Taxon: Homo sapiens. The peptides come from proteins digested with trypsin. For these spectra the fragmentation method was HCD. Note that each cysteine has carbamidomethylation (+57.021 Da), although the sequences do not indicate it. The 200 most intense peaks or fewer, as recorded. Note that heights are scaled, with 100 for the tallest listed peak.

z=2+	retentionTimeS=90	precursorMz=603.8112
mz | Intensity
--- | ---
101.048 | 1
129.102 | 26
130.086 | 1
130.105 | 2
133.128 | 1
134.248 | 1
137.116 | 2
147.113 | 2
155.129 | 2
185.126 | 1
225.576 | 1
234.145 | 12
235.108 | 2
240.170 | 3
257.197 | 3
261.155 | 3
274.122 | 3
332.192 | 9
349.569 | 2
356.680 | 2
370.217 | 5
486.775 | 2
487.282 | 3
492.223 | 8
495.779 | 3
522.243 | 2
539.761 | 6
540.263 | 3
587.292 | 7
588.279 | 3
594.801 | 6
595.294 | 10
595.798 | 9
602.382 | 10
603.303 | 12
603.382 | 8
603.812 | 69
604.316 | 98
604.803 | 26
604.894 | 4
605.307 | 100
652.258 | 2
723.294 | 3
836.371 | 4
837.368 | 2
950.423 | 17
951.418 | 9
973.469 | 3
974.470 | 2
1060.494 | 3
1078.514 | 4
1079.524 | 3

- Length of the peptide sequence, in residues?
  It has 10 residues.

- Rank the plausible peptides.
  KKNLACEESK - almost certain

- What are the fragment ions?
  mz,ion
147.113,y1
234.145,y2
492.223,y4
652.258,y5
723.294,y6
836.371,y7
950.423,y8
1078.514,y9
539.761,y9^2+
257.197,b2
973.469,b8
1060.494,b9
129.102,y1-H2O
130.086,y1-NH3
240.170,b2-NH3
522.243,b9-NH3^2+
594.801,precursor-H2O^2+
595.294,precursor-NH3^2+
603.812,precursor^2+
185.126,int(LA)
130.105,y1-H2O isotope
540.263,y9^2+ isotope
595.798,precursor-NH3^2+ isotope
604.316,precursor^2+ isotope
837.368,y7 isotope
974.470,b8 isotope
1079.524,y9 isotope

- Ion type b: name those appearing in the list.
  b2, b8 and b9.